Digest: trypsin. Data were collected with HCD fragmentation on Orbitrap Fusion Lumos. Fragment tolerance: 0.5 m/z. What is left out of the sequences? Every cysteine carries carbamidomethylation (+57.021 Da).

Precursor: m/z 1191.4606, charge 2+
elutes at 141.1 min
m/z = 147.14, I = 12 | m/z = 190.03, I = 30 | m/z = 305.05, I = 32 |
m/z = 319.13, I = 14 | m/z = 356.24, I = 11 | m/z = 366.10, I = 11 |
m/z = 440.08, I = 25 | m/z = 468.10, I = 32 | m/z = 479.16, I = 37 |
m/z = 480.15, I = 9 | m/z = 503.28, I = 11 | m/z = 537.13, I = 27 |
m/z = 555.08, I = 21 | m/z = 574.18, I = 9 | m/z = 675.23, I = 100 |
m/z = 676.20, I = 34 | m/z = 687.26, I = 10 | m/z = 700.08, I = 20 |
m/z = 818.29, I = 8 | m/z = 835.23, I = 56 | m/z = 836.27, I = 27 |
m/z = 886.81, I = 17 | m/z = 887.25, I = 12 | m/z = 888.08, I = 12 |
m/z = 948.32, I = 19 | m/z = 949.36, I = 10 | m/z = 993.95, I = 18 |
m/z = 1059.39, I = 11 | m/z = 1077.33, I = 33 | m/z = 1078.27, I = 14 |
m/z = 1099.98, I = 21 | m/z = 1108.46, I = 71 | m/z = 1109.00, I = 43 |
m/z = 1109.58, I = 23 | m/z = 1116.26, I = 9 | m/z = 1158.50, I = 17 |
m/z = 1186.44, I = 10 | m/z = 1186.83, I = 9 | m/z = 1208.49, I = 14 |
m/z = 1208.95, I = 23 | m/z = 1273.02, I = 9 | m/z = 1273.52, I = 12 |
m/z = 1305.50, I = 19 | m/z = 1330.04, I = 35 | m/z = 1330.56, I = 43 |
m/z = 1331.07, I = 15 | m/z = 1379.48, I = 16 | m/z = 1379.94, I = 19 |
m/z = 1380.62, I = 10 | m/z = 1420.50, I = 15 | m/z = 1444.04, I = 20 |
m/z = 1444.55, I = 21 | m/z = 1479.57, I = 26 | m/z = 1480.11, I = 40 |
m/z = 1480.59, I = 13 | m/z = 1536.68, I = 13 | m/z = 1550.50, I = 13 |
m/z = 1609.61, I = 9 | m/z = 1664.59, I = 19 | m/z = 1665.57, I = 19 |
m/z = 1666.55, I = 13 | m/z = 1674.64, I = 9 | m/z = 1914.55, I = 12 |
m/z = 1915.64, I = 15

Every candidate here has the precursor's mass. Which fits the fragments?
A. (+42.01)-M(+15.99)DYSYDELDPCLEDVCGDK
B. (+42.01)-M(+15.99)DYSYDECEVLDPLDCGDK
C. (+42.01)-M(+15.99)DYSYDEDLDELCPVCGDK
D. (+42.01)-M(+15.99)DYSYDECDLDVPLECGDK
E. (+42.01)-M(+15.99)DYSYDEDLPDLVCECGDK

C.

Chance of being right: 99%
Peak annotations:
147.14: y1
190.03: b1
305.05: b2
319.13: y3
440.08: a3
468.10: b3
479.16: y4
480.15: y4 iso1
537.13: b4-H2O
555.08: b4
675.23: y6
676.20: y6 iso1
700.08: b5-H2O
818.29: y7-NH3
835.23: y7
836.27: y7 iso1
948.32: y8
949.36: y8 iso1
1059.39: y9-H2O or b8-H2O
1077.33: b8
1078.27: b8 iso1
1305.50: y11
1420.50: y12
1664.59: y14
1665.57: y14 iso1